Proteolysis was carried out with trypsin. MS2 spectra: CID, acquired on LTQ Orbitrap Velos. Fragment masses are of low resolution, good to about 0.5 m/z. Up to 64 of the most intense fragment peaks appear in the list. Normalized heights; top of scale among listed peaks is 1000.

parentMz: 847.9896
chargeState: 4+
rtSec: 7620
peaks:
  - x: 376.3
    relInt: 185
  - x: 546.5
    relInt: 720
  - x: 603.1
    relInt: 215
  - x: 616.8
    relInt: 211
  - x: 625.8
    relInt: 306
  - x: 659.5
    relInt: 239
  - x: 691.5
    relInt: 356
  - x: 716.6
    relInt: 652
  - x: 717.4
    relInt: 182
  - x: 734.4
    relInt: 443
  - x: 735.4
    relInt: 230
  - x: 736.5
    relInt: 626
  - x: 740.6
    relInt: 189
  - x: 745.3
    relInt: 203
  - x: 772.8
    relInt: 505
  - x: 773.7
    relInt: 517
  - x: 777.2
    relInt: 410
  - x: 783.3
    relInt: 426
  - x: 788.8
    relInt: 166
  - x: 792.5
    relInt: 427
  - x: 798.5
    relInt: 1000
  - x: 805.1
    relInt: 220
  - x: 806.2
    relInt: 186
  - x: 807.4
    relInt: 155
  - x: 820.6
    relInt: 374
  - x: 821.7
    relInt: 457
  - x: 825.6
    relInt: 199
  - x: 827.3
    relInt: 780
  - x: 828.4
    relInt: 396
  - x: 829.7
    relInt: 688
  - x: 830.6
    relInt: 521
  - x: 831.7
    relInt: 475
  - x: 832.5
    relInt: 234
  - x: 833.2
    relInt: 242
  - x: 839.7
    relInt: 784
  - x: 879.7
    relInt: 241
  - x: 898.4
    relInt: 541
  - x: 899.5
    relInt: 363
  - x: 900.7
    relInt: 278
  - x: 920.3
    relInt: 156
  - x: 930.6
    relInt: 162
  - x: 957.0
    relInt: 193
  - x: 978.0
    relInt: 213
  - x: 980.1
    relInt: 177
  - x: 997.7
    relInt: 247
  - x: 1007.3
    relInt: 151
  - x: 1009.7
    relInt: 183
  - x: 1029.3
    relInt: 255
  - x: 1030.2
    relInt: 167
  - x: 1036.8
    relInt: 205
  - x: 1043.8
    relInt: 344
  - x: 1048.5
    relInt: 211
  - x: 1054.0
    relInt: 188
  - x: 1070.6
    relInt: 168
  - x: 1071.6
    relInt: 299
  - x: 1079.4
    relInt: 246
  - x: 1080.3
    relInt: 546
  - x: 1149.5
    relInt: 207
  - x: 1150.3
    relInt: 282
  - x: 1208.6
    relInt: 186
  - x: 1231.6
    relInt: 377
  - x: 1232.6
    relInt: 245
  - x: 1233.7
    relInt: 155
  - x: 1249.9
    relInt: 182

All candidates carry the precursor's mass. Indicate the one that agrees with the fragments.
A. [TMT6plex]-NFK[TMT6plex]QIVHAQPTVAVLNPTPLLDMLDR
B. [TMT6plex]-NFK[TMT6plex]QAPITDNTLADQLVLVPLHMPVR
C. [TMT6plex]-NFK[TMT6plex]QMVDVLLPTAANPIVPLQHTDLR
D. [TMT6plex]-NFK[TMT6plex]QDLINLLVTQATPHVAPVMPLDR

D

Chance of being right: 99%
Peak annotations: {"y7": 827.3, "y8": 898.4, "y9": 997.7, "y11": 1231.6, "y19^2": 1036.8, "y19^3": 691.5, "y21^2": 1149.5, "b5^2": 546.5, "b6^2": 603.1, "b7^2": 659.5, "b8^2": 716.6, "b9^2": 772.8, "b10^2": 829.7, "b14^2": 1029.3, "b15-H2O^2": 1070.6, "a3": 820.6, "y7 M+1": 828.4, "y8 M+1": 899.5, "y11 M+1": 1232.6}